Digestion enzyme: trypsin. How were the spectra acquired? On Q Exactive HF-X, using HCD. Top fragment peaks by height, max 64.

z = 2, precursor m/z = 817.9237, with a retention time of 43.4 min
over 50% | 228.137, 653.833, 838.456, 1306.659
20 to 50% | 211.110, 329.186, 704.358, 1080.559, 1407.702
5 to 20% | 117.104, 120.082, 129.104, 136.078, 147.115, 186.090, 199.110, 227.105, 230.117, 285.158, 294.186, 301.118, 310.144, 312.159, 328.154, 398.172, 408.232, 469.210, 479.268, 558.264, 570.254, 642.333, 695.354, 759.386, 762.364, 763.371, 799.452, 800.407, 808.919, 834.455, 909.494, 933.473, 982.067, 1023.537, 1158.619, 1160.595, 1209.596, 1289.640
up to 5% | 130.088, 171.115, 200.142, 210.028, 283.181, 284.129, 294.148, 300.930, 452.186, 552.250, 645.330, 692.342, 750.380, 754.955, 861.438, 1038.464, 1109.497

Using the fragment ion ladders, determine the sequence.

Precursor m/z = 817.9237, charge = 2+, neutral mass = 1633.833 Da.

y fragments, read from the C-terminus, starting with one water and one proton (19.018):
y1 147.115: +128.097 = K
y2 294.186: +147.071 = F
y3 408.232: +114.046 = N
y4 479.268: +71.036 = A
y5 642.333: +163.065 = Y
y7 838.456: +196.123 = a gap that could be P + V
y8 909.494: +71.038 = A
y9 1023.537: +114.043 = N
y10 1080.559: +57.022 = G
y11 1209.596: +129.037 = E
y12 1306.659: +97.063 = P
y13 1407.702: +101.043 = T
From: last y ion; to: whole peptide (MH+); difference: 227.14 = a gap that could be A + R, or L/I + N, or Q + V

b ladder (N-terminus first), start = proton (1.007):
b2 228.137: +227.130 = a gap that could be A + R, or L/I + N, or Q + V
b3 329.186: +101.049 = T

These steps get as far as <227.130>TPEGNA<196.123>YANFK, leaving the gaps open.

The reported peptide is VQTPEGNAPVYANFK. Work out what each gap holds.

VQ weighs 227.127, for the gap of 227.130.
PV weighs 196.121, for the gap of 196.123.
Whole peptide: calculated 1633.810 Da, measured 1633.833.

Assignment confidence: high
Peak identities:
147.12,y1
294.19,y2
408.23,y3
479.27,y4
642.33,y5
838.46,y7
909.49,y8
1023.54,y9
1080.56,y10
1209.60,y11
1306.66,y12
653.83,y12^2+
1407.70,y13
704.36,y13^2+
228.14,b2
329.19,b3
129.10,y1-18
130.09,y1-17
1289.64,y12-17
695.35,y13-18^2+
759.39,y14-18^2+
211.11,b2-17
312.16,b3-17
200.14,a2
808.92,parent-18^2+
171.12,TP-28 internal
186.09,NA internal
199.11,TP internal
227.11,PE internal
230.12,QT internal
284.13,PEG internal
301.12,EGN internal
310.14,TPE-18 internal
328.15,TPE internal
398.17,PEGN internal
469.21,PEGNA internal
120.08,immonium F
136.08,immonium Y